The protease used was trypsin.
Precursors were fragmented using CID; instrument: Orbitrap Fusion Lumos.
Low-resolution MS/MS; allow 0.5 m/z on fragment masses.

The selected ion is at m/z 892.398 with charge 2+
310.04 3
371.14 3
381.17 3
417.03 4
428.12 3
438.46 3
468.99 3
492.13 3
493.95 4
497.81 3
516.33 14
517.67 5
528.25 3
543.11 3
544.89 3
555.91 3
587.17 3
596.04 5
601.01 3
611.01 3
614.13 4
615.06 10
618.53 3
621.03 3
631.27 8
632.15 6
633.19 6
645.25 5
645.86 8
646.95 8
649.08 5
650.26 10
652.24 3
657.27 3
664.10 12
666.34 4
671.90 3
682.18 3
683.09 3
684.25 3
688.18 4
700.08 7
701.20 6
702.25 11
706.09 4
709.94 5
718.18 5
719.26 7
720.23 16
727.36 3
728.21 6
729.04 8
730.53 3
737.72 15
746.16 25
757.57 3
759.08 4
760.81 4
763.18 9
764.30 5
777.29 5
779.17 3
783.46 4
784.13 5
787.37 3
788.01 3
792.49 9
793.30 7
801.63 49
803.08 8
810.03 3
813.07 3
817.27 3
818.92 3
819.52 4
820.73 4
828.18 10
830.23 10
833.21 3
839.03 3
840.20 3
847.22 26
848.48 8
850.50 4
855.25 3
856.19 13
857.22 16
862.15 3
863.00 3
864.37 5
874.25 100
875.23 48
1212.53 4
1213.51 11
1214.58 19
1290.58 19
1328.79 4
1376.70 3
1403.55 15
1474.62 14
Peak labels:
y2+	310.04
y3+	381.17
y9++	516.33
y12+	1376.70
y15++	857.22
b6+	666.34
b12+	1290.58
b13+	1403.55
b13++	702.25
b14+	1474.62
b14++	737.72
b15++	801.63
b6-NH3+	649.08
ID: AQAHEESDHADVLAQY
Confidence: 99%
Mods: none; Elemental formula: C75H110N22O29; Backbone bonds with an ion: 8 of 15; Measured neutral mass: 1782.781 Da; Termini: one end was not made by the enzyme